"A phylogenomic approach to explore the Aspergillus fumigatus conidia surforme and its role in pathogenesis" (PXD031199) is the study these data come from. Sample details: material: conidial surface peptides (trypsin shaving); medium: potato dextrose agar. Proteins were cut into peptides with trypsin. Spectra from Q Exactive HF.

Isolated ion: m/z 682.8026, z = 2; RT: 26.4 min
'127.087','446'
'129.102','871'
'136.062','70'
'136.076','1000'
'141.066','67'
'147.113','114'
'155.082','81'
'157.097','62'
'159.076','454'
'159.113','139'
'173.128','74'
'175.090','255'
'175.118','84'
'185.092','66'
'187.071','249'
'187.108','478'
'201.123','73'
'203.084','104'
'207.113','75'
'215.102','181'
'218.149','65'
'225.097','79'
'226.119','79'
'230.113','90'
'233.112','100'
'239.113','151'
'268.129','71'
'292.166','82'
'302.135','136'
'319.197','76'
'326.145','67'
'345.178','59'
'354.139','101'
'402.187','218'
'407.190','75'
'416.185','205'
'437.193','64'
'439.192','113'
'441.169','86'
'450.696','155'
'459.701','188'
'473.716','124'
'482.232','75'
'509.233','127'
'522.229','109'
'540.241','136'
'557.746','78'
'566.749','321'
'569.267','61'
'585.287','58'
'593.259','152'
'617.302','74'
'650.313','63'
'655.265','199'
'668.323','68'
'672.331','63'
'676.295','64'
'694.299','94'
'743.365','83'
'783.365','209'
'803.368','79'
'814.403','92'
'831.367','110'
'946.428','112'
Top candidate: DAYKDTHSVDVD, probability 99%
Monoisotopic mass: 1363.5892 Da | Mass error: +1.1 ppm | Matched intensity: 44% | Measured neutral mass: 1363.591 Da | Residues whose order the peaks leave open: D1-A2, Y3-D5, V11-D12
Peak identities: Imm-Y at 136.076, a2 at 159.076, b2 at 187.071, y2-H2O at 215.102, y2 at 233.112, internal SVD at 302.135, internal THS at 326.145, internal KDT at 345.178, internal DTH at 354.139, internal YKD at 407.190, b7++ at 416.185, internal HSVD at 439.192, internal DTHS at 441.169, b8-H2O++ at 450.696, b8++ at 459.701, internal KDTH at 482.232, b9++ at 509.233, b10-H2O++ at 557.746, b10++ at 566.749, b5 at 593.259, b6-H2O at 676.295, b6 at 694.299, a7 at 803.368, b7 at 831.367